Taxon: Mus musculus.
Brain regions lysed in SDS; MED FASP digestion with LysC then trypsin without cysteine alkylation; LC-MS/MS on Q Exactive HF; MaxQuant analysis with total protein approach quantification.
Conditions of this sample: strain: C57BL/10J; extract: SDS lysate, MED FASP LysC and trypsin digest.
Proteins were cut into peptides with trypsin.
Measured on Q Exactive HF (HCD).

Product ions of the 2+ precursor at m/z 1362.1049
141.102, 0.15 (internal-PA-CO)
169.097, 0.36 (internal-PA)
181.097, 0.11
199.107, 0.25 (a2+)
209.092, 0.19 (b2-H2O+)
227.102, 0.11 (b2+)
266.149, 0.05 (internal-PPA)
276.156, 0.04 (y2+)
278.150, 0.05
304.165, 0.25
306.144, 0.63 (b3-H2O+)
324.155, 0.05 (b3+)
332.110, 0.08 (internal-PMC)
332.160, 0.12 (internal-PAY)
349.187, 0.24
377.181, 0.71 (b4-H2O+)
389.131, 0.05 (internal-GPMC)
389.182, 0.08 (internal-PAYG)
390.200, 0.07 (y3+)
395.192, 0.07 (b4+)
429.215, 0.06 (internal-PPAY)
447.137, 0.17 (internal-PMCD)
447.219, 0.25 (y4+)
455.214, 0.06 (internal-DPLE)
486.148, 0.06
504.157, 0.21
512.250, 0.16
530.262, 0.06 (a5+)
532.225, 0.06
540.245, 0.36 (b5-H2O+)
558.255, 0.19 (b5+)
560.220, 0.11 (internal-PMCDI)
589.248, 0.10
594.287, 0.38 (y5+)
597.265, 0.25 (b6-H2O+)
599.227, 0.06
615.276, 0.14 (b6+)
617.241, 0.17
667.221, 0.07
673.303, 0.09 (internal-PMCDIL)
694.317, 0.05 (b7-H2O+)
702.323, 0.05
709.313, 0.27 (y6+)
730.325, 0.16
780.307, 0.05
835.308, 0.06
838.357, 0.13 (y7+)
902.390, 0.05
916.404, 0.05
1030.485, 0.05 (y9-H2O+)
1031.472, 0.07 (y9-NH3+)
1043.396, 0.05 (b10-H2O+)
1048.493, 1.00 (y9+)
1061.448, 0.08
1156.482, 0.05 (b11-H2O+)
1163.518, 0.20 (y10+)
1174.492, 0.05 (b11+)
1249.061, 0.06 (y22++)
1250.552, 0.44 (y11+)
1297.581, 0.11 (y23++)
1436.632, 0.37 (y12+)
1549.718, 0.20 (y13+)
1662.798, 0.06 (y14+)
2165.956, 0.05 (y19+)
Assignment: EPPAYGPMCDILWSDPLEDFGNEK
How sure: 99%
Mods: none
Formula: C122H175N27O40S2
Precursor mass error: +0.8 ppm
Share of listed intensity explained: 81%
Bond coverage: 18 of 23
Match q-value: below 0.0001
From protein: Protein phosphatase 3 catalytic subunit alpha (Ppp3ca, P63328)
Taxon: Mus musculus
Neutral mass: 2722.195 Da